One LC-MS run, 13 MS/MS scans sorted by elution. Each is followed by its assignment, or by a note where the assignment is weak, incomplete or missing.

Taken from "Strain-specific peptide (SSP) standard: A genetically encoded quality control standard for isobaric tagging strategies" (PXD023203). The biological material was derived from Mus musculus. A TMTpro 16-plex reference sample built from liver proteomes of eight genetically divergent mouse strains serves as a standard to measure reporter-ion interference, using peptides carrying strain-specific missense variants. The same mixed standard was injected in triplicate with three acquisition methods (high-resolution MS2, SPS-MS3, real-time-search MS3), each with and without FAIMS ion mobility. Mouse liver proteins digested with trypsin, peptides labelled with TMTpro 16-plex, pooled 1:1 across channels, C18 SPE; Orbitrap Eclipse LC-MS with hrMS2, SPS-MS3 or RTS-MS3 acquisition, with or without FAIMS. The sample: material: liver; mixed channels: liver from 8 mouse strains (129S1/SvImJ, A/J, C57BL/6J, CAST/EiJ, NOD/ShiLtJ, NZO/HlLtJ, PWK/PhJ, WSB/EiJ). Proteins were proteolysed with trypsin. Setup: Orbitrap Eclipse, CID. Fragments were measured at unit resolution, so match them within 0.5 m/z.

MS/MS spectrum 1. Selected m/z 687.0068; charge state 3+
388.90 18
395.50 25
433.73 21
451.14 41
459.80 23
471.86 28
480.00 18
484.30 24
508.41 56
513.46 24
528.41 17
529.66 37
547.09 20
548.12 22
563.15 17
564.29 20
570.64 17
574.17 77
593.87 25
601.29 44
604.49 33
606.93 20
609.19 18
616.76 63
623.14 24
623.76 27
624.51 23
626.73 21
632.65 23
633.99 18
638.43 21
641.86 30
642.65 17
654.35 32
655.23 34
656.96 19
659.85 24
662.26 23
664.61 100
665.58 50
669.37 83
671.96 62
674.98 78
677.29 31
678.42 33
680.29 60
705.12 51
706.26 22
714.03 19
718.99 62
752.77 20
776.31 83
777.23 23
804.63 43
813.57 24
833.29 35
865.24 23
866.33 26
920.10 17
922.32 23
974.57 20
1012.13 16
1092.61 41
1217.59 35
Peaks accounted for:
y(6) 2+	433.73
y(1)	451.14
y(7) 2+	484.30
y(2)	508.41
b(9) 2+	547.09
b(2)	563.15
y(9) 2+	570.64
b(11)-H2O 2+	616.76
y(3)	623.14
y(4)-H2O	662.26
y(4)	680.29
b(4)	705.12
b(4) M+1	706.26
b(13) 2+	718.99
b(5) or b(14) 2+	776.31
b(15) 2+	804.63
y(15) 2+	813.57
b(6)	833.29
y(6)	866.33
b(9)	1092.61
Peptide: (tmtpro)-EEAAAGSGS(fo)TGEGDGK(tmtpro)
Assignment confidence: 55%
Other contenders: (tmtpro)-EEAAAGS(fo)GSTGEGDGK(tmtpro) - 30%
Localization is not certain.
Protein's organism: Mus musculus

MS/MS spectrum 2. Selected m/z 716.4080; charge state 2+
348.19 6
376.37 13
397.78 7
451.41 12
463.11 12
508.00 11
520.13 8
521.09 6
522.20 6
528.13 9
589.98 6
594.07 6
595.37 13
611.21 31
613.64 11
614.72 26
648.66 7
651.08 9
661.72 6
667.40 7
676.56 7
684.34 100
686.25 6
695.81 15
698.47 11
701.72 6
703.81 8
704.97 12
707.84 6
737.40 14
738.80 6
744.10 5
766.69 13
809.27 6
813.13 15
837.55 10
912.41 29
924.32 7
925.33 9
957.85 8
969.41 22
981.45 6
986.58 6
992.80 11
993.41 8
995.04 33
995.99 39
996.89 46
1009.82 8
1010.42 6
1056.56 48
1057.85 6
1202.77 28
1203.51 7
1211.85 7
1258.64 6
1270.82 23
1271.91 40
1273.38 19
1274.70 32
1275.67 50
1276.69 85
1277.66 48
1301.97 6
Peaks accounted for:
a(1)	348.19
b(1)	376.37
y(1)	451.41
b(2)	463.11
b(3)	520.13
y(3)	595.37
b(6)	837.55
y(6)	912.41
b(7)	924.32
y(7)	969.41
b(8)	981.45
y(8)	1056.56
Peptide: (tmtpro)-ASGPGYSGK(tmtpro)
Assignment confidence: 70%

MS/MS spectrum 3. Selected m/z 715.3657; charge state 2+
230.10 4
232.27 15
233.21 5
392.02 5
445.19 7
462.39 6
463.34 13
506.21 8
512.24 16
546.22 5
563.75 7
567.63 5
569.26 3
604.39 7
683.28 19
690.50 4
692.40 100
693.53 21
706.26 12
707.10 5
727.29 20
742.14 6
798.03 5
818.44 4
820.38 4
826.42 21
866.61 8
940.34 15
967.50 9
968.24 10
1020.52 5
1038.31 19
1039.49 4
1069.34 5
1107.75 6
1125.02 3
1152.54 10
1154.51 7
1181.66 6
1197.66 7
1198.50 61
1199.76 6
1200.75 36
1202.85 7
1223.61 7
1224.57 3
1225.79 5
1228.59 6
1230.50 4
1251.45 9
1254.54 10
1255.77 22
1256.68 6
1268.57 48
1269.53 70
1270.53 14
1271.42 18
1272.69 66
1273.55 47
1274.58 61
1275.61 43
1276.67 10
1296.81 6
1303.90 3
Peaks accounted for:
y(2)	232.27
b(1)	392.02
b(2)-H2O	445.19
b(2)	463.34
b(3)-H2O	546.22
y(5)	604.39
precursor-H2O 2+	706.26
b(4)	727.29
b(5)	826.42
y(7)	866.61
b(6)	940.34
y(8)	967.50
y(9)-H2O	1020.52
y(9)	1038.31
y(9) M+1	1039.49
b(7)	1069.34
b(8)-NH3	1181.66
b(8)	1198.50
b(9)	1255.77
b(9) M+1	1256.68
Peptide: (tmtpro)-SATYVNT(fo)EGR
Assignment confidence: 85%
Modified residues: a TMTpro tag on the N-terminus and formylation on T7; Share of listed intensity explained: 26%; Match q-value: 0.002; Protein's organism: Mus musculus; Residues the ladder does not order: none

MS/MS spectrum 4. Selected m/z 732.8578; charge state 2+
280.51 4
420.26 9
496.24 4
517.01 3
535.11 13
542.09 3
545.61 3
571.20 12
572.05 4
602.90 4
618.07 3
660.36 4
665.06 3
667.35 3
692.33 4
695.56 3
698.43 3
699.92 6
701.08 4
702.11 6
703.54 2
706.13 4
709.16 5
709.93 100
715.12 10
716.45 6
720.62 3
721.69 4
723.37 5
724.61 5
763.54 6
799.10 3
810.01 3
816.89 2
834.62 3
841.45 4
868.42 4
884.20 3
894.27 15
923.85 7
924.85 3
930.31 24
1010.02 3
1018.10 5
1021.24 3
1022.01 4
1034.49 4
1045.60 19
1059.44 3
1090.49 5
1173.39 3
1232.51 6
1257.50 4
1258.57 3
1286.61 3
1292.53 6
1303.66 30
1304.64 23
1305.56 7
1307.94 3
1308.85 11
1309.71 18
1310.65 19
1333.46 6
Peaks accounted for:
b(1)	420.26
b(2)-H2O	517.01
b(2)	535.11
y(5)	571.20
y(5) M+1	572.05
y(6)	702.11
b(5)	894.27
y(8)	930.31
y(9)	1045.60
b(7)	1090.49
Peptide: (tmtpro)-DDNNMPVT(fo)AR
Assignment confidence: 85%
Modified residues: a TMTpro tag on the N-terminus and formylation on T8; Share of listed intensity explained: 21%; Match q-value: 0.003; Protein's organism: Mus musculus; Residues the ladder does not order: P6-V7, T8-R10

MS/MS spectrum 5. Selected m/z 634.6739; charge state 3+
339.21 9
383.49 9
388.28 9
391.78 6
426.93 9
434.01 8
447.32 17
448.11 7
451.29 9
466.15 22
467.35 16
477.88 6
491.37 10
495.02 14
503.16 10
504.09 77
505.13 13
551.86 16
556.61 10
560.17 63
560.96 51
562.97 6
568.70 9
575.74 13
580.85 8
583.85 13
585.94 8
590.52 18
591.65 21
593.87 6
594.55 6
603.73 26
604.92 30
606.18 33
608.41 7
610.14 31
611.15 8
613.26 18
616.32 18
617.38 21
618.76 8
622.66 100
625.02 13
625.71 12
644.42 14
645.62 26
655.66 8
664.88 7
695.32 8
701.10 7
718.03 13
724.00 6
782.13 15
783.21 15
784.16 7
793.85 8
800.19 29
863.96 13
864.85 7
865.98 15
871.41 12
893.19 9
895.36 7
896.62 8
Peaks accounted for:
y(6) 2+	391.78
a(2)	451.29
y(3)	466.15
b(7) 2+	504.09
b(8) 2+	560.17
y(5)	695.32
b(12) 2+	800.19
b(13) 2+	863.96
y(7)	895.36
Peptide: (tmtpro)-SSSQAQILSTQYQR at M+1
Assignment confidence: 90%
Modified residues: a TMTpro tag on the N-terminus; Share of listed intensity explained: 22%; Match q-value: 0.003; Protein's organism: Mus musculus; Residues the ladder does not order: S1-I7, T10-Q11

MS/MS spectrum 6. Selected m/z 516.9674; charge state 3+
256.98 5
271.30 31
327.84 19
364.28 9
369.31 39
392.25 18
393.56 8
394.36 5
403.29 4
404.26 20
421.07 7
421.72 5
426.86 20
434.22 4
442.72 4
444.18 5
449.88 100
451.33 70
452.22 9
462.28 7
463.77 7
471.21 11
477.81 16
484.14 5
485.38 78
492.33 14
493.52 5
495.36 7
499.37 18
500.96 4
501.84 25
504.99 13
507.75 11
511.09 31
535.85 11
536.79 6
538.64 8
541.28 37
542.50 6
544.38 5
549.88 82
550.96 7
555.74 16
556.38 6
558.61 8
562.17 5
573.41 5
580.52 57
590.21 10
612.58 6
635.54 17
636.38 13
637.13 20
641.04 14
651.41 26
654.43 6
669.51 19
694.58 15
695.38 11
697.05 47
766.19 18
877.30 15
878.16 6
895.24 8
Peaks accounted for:
b(2) 2+	271.30
b(3) 2+	327.84
b(4) 2+	392.25
b(1)	404.26
b(5) 2+	449.88
y(1)	451.33
y(1) M+1	452.22
b(6) 2+	485.38
y(6) 2+	504.99
precursor-H2O 3+	511.09
b(2)	541.28
b(7) 2+	549.88
y(7) 2+	573.41
y(2)	580.52
y(3)	651.41
b(3)	654.43
Peptide: (tmtpro)-VHLT(fo)DAEK(tmtpro)
Assignment confidence: 90%
Modified residues: a TMTpro tag on the N-terminus, formylation on T4 and a TMTpro tag on K8; Share of listed intensity explained: 53%; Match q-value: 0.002; Residues the ladder does not order: none

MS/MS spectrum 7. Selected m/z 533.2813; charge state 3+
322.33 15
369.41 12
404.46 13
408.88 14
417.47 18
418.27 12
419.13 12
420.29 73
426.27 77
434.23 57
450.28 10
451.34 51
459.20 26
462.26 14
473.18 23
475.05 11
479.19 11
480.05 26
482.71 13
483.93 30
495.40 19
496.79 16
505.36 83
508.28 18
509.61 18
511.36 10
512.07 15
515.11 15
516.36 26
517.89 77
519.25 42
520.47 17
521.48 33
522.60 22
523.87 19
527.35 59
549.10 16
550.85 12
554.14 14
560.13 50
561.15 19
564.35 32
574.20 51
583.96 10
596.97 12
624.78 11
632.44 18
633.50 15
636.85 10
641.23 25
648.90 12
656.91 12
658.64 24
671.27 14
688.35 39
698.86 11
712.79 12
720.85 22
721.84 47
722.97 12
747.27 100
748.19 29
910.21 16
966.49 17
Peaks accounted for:
y(2)	322.33
b(1)	420.29
y(6) 2+	426.27
y(3)	459.20
y(7) 2+	483.93
b(2)	519.25
precursor-H2O 3+	527.35
y(4)	560.13
y(4) M+1	561.15
b(3)	632.44
y(5)	688.35
b(4)	747.27
b(4) M+1	748.19
y(7)	966.49
Peptide: (tmtpro)-S(fo)VIDYQTHFR
Assignment confidence: 90%
Modified residues: a TMTpro tag on the N-terminus and formylation on S1; Share of listed intensity explained: 36%; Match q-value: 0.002; Protein's organism: Mus musculus; Residues the ladder does not order: F9-R10

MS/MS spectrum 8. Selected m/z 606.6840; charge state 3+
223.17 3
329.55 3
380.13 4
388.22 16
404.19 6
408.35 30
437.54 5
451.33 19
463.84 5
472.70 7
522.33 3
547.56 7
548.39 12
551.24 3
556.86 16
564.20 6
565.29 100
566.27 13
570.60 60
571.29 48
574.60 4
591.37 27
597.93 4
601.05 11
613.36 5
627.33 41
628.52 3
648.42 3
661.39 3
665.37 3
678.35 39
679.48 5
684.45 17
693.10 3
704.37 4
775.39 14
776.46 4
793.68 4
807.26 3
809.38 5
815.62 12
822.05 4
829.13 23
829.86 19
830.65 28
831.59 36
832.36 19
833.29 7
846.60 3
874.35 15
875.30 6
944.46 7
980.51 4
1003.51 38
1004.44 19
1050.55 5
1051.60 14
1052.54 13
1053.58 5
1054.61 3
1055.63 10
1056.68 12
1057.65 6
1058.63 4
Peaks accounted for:
b(5) 2+	388.22
y(4) 2+	408.35
y(1)	451.33
y(5) 2+	472.70
y(6) 2+	522.33
a(3) or y(2)-NH3	548.39
y(2)	565.29
y(2) M+1	566.27
b(8) 2+	570.60
b(9) 2+	627.33
y(3)-NH3	661.39
y(3)	678.35
b(10) 2+	684.45
b(4)	704.37
b(5)	775.39
b(5) M+1	776.46
y(4)	815.62
b(6)	874.35
b(6) M+1	875.30
y(5)	944.46
b(7)	1003.51
b(7) M+1	1004.44
Peptide: (tmtpro)-GVS(fo)QAVEHINK(tmtpro)
Assignment confidence: 80%

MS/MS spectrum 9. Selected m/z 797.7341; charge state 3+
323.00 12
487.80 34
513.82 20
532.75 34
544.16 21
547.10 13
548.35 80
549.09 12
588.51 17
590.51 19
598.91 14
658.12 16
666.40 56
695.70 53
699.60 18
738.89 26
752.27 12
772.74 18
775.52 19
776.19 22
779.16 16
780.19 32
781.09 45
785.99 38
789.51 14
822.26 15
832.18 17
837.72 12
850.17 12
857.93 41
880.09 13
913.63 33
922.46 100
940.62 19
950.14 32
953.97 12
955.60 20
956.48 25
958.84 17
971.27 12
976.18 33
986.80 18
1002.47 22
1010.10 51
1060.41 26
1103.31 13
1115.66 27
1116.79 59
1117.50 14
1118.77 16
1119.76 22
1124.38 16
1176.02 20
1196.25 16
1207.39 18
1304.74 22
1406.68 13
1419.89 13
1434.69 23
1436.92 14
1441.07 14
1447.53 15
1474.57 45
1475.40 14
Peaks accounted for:
y(6) 2+	487.80
y(7) 2+	544.16
y(2)	548.35
y(9) 2+	666.40
y(4) or y(11) 2+	780.19
b(5)	832.18
y(12) 2+	837.72
b(13) 2+	857.93
b(14) 2+	922.46
y(6)-H2O	956.48
b(15) 2+	971.27
y(15) 2+	986.80
b(7)	1060.41
b(11)	1474.57
b(11) M+1	1475.40
Peptide: (tmtpro)-NNGQNLDEDLGHCEPK(tmtpro)
Assignment confidence: 99%
Modified residues: a TMTpro tag on the N-terminus and a TMTpro tag on K16; Share of listed intensity explained: 34%; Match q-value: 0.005; Protein's organism: Mus musculus; Residues the ladder does not order: N2-Q4, L6-D7, E8-D9, H12-C13

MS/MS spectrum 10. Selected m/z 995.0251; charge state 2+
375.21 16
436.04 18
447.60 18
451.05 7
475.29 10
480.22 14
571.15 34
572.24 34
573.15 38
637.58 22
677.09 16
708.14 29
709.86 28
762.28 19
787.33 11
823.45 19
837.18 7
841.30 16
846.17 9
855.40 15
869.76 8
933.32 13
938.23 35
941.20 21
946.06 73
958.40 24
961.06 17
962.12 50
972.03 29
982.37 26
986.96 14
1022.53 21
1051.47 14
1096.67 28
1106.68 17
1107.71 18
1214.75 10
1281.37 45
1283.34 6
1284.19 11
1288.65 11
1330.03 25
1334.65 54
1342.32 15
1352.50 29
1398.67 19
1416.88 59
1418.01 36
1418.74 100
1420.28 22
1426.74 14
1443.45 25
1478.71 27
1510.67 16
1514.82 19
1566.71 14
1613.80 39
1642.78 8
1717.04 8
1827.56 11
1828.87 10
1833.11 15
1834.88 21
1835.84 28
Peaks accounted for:
y(1)	451.05
b(2)	475.29
y(4)	708.14
b(5)	823.45
y(5)	837.18
b(6)	938.23
y(7)	1051.47
b(9)	1281.37
b(10)	1352.50
y(10)	1443.45
y(12)	1613.80
Peptide: (tmtpro)-AVANYDS(fo)VEAGEK(tmtpro)
Assignment confidence: 85%
Modified residues: a TMTpro tag on the N-terminus, formylation on S7 and a TMTpro tag on K13; Share of listed intensity explained: 17%; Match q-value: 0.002; Protein's organism: Mus musculus; Residues the ladder does not order: N4-Y5, S7-V8, G11-E12

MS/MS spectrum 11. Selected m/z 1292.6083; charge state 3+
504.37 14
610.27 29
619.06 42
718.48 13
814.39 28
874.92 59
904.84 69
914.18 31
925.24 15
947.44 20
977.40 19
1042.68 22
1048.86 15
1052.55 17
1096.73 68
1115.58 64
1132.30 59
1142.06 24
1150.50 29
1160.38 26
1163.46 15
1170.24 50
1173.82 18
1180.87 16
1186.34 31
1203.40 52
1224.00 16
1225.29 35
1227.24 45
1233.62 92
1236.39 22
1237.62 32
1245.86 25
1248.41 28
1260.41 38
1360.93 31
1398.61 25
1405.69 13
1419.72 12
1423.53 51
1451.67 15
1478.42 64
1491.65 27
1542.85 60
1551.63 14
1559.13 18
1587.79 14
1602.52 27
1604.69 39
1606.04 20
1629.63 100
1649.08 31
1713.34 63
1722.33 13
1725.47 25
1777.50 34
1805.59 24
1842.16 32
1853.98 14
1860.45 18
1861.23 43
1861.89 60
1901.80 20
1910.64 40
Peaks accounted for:
b(2)	504.37
b(4)	718.48
y(16) 2+	1052.55
b(19) 2+	1163.46
y(8)	1180.87
y(10)-NH3	1405.69
b(11)	1491.65
y(11)	1551.63
b(12)-NH3	1587.79
b(12)	1604.69
y(27) 2+	1629.63
b(28) 2+	1649.08
b(29) 2+	1713.34
y(29) 2+	1722.33
y(14)	1861.23
b(15)	1901.80
Peptide: (tmtpro)-QADVADQQTTELPAENGETENQSPASEEEK(tmtpro) plus a sodium ion in place of a proton (+21.982 Da), site not determined
Assignment confidence: 40%

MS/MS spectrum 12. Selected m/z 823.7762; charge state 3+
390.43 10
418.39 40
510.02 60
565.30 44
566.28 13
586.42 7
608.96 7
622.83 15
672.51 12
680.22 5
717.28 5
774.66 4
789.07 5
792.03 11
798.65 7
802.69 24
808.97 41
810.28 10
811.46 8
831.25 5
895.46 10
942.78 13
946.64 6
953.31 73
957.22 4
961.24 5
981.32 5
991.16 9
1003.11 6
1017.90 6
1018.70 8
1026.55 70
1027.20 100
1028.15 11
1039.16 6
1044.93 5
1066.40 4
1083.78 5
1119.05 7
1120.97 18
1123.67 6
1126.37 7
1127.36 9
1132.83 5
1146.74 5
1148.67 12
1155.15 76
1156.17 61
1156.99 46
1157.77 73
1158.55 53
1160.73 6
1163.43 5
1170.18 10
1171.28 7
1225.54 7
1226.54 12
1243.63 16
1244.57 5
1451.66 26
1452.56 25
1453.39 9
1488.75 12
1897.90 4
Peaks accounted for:
a(1)	390.43
b(1)	418.39
b(4) 2+	510.02
y(4)	565.30
y(4) M+1	566.28
b(3)	586.42
b(6) 2+ or y(13)-H2O 3+	622.83
b(7) 2+	672.51
y(5)	680.22
y(12)-H2O 2+	717.28
b(10) 2+	831.25
b(11) 2+	895.46
y(13) 2+	942.78
b(12) 2+	953.31
b(4)	1018.70
y(15) 2+	1026.55
y(9)	1126.37
y(10)	1225.54
y(12)	1451.66
y(12) M+1	1452.56
Peptide: (tmtpro)-LPAK(tmtpro)PEVSS(fo)DEDVQYR
Assignment confidence: 65%
Other contenders: (tmtpro)-LPAK(tmtpro)PEVS(fo)SDEDVQYR - 25%
Localization is not certain.
Protein's organism: Mus musculus

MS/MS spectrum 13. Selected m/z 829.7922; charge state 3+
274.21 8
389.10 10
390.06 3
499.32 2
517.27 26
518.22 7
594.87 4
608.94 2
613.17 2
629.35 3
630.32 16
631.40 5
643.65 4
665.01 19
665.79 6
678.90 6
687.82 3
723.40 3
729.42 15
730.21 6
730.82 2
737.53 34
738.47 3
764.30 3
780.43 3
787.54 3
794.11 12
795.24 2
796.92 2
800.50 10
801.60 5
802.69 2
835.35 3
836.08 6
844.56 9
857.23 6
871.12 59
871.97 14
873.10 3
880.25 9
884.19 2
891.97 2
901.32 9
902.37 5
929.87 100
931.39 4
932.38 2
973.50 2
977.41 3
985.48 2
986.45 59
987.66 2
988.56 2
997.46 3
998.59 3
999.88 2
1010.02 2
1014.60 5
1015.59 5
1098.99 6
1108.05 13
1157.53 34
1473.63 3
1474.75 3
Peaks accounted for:
y(2)	274.21
y(3)	389.10
y(3) M+1	390.06
y(4)	517.27
y(4) M+1	518.22
y(5)	630.32
b(10)-H2O 2+	678.90
b(10) 2+	687.82
y(6)	729.42
b(11) 2+	737.53
b(12) 2+	794.11
y(7)	800.50
y(7) M+1	801.60
b(13) 2+	844.56
b(14)-H2O 2+	871.12
b(14) 2+	880.25
y(8)	901.32
y(8) M+1	902.37
b(15) 2+	929.87
b(6)-NH3	973.50
b(16) 2+	986.45
y(9)	1014.60
b(18) 2+	1108.05
b(19) 2+	1157.53
b(11)	1473.63
b(11) M+1	1474.75
Peptide: (tmtpro)-NT(fo)TPDELLSAVLTAVLQDVR
Assignment confidence: 20%
Other contenders: (tmtpro)-NTT(fo)PDELLSAVLTAVLQDVR - 20%
Localization is not certain.